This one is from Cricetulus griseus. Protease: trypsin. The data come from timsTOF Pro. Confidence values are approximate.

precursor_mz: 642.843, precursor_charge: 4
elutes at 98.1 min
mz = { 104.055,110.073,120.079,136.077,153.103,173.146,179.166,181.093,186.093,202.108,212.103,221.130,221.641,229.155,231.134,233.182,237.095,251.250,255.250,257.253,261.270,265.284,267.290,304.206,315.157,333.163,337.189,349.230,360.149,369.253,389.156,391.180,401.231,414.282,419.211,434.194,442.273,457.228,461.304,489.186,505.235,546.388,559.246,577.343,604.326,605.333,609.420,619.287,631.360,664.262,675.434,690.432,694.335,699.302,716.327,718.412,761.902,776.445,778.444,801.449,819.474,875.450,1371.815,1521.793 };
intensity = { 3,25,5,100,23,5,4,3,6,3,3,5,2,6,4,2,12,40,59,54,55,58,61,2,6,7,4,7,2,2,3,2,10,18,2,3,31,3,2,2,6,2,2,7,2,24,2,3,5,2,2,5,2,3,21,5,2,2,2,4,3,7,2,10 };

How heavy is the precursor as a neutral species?
From (m/z − 1.00728) × 4 we get 2567.343 Da.

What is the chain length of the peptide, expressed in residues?
17 amino acid residues.

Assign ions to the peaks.
y4 = 434.194, y5 +A = 505.235, y6 +N = 619.287, y7 +P = 716.327, y9++ +LK[TMTpro] = 631.360, y11 +ME = 1521.793, y13++ +PM = 875.450, b1 +[TMTpro]-H = 442.273, b1++ = 221.641, b2 +Y = 605.333, b3 +I = 718.412, b4 +T = 819.474, y3-NH3 = 360.149, y7-NH3 = 699.302, b4-H2O = 801.449, b4-H2O++ = 401.231, a1 = 414.282, a2 = 577.343, a3 = 690.432, ELK[TMTpro] internal = 675.434, M immonium = 104.055, H immonium = 110.073, Y immonium = 136.077

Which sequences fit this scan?
[TMTpro]-HYITPMMELK[TMTpro]PNAGSDR, probability 99%

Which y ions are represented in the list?
y4, y5, y6, y7, y9, y11 and y13.

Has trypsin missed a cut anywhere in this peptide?
Count: 0.

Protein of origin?
Ran-specific GTPase-activating protein (H671_4g12087, A0A061I7C8), residues 120 to 136 (not unique: other genes encoding it, 2).